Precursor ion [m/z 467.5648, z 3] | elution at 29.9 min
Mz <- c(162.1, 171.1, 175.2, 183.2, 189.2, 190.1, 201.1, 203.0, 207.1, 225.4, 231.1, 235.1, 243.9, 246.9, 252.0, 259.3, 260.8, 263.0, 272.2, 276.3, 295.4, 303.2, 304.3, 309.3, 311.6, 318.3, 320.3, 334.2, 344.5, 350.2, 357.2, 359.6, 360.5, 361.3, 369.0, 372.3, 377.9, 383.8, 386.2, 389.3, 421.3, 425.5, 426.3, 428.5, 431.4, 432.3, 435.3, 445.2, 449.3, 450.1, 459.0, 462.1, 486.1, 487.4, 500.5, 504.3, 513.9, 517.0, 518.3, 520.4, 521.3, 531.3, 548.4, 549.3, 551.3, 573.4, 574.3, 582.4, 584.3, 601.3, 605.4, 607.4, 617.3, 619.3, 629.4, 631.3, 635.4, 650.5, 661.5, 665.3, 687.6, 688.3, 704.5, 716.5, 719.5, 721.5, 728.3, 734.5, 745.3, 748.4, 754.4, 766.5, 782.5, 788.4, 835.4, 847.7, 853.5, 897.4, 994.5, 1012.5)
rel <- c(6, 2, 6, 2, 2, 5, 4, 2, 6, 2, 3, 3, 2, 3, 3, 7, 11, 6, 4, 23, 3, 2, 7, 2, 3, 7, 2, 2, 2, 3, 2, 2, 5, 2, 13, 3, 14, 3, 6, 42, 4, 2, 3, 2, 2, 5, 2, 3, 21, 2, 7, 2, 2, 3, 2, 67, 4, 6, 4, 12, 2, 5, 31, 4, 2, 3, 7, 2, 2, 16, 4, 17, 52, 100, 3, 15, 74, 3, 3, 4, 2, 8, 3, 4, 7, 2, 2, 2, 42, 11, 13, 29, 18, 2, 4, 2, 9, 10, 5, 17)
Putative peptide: YREVSFDDLTR (confidence 0.99)
Molecular formula: C61H93N17O21; Precursor error: -0.4 ppm; Neutral mass: 1399.673 Da; Stretches of unproven order: Y1-R2, E3-V4
Peaks accounted for:
  619.3 y(5)+ or y(10)++
  635.4 b(5)+
  504.3 y(4)+
  389.3 y(3)+
  548.4 b(4)+
  766.5 y(6)+
  276.3 y(2)+
  449.3 b(3)+ or b(7)++
  782.5 b(6)+
  1012.5 b(8)+
  607.4 a(5)+
  754.4 a(6)+
  520.4 a(4)+
  748.4 y(6)-H2O+
  897.4 b(7)+
  853.5 y(7)+
  175.2 y(1)+
  432.3 b(3)-NH3+
  531.3 b(4)-NH3+
  421.3 a(3)+
  549.3 b(4)+ isotope
  372.3 y(3)-NH3+
  303.2 b(2)-NH3+
  320.3 b(2)+

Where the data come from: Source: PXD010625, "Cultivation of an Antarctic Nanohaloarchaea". Recorded for this sample: run type: fraction series; organism: Candidatus Nanohaloarchaeum antarcticus with Halorubrum lacusprofundi (enrichment co-culture); material: cells (whole cell protein extract); extract: SDS-PAGE gel slice, in-gel trypsin digest; fraction: gel slice below 52 kDa. Digestion protease: trypsin. Acquisition instrument: Orbitrap Fusion Lumos. Fragment masses are of low resolution, good to about 0.5 m/z.